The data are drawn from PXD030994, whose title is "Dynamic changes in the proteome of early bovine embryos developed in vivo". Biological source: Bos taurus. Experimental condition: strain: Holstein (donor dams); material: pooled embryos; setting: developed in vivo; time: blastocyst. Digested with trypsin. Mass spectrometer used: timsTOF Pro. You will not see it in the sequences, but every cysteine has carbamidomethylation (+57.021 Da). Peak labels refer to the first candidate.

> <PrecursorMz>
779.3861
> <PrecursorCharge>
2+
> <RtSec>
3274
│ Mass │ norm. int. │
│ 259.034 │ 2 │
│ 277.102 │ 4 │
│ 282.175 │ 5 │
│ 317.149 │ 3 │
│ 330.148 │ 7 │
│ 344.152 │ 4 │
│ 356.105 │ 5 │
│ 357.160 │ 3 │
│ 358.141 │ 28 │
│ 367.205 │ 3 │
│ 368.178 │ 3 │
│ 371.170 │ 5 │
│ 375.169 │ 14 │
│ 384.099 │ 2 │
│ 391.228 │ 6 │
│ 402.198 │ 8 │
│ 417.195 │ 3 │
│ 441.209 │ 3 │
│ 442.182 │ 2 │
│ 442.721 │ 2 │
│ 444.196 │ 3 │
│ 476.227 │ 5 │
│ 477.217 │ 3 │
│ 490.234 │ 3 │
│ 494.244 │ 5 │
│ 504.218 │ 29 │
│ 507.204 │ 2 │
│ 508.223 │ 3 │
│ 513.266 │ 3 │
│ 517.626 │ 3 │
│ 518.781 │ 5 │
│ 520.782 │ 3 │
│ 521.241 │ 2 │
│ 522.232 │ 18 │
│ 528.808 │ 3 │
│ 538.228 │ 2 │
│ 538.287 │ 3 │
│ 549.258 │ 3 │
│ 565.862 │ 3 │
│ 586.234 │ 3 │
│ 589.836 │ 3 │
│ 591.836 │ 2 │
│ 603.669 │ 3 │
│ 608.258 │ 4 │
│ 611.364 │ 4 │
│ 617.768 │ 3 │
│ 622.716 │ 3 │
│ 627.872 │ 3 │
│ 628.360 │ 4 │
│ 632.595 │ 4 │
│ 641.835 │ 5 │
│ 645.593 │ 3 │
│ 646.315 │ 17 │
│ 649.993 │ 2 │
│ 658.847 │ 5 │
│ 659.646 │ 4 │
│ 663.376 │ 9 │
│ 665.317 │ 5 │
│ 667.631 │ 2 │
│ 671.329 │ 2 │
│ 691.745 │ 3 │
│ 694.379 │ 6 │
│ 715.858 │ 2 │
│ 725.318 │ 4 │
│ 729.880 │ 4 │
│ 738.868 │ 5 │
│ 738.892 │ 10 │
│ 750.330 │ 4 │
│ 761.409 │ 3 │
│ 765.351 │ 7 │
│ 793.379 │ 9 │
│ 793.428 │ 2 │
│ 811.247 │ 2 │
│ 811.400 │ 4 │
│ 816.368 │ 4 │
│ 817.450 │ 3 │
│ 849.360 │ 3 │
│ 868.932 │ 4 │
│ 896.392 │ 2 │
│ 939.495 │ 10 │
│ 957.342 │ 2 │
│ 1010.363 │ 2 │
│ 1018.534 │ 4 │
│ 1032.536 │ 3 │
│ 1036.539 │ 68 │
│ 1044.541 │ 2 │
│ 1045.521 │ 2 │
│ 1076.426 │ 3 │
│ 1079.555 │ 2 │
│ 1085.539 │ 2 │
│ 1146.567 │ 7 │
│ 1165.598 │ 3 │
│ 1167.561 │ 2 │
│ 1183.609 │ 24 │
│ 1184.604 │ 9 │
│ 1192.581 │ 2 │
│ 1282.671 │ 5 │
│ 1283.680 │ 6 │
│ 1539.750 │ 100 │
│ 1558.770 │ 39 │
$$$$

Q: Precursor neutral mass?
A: Using (m/z − 1.00728) × 2, the mass is 1556.758 Da.

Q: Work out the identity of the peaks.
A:
- y3 +PFK, 391.228
- y6 +SGK, 663.376
- y8 +FE, 939.495
- y9 +P, 1036.539
- y9^2, 518.781
- y10 +F, 1183.609
- y11 +V, 1282.671
- y11^2, 641.835
- b3 +QM[+15.9949]V, 375.169
- b4 +F, 522.232
- b10, 1167.561
- y9-18, 1018.534
- y10-18, 1165.598
- b3-18, 357.160
- b3-17, 358.141
- b4-18, 504.218
- int(ESGK), 402.198
- int(PFESGK), 646.315
- y10+i, 1184.604
- y11+i, 1283.680

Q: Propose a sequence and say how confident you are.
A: QM[+15.9949]VFPFESGKPFK
Confidence: 99%

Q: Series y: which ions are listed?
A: y3, y6, y8, y9, y10 and y11.